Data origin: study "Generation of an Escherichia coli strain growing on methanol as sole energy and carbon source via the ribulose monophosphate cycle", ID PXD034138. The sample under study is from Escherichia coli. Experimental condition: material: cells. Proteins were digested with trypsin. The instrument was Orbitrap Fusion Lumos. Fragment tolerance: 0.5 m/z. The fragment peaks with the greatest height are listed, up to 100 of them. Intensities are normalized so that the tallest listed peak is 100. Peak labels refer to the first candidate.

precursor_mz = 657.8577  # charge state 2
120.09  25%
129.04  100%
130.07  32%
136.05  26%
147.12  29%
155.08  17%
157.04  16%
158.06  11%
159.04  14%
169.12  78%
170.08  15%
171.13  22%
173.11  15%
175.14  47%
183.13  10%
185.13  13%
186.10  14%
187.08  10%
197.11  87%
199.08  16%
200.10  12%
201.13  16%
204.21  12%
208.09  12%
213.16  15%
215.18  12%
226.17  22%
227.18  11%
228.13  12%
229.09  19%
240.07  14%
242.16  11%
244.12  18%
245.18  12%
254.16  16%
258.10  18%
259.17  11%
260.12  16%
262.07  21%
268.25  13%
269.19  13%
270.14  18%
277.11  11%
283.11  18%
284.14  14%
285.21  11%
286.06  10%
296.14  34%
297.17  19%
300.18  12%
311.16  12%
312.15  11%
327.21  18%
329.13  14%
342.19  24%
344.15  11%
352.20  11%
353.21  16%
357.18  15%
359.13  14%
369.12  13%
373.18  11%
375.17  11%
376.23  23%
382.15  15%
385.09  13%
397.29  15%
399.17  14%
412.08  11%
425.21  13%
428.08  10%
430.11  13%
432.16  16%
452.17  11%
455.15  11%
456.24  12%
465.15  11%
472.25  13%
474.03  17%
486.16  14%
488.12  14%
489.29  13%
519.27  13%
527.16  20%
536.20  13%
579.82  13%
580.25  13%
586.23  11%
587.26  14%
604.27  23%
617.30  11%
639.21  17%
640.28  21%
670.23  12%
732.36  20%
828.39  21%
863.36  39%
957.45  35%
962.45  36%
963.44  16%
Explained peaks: 147.12: y1 +K, 262.07: y2 +D, 376.23: y3 +N, 489.29: y4 +I, 604.27: y5 +D, 732.36: y6 +K, 863.36: y7 +M, 962.45: y8 +V, 157.04: b2 +GV, 254.16: b3 +P, 353.21: b4 +V, 452.17: b5 +V, 244.12: y2-H2O, 359.13: y3-NH3, 472.25: y4-NH3, 586.23: y5-H2O, 587.26: y5-NH3, 129.04: a2, 226.17: a3, 963.44: y8 iso1
Proposed peptides:
1) GVPVVMKDINDK [99%]
Mods: none; Theoretical neutral mass: 1313.7013 Da; Explained intensity: 26%; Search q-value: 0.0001; Protein: Fatty acid oxidation complex subunit alpha (fadB, P21177); Residues: 336-347; Measured neutral mass: 1313.701 Da; Order not fixed by the main ion series: G1-V2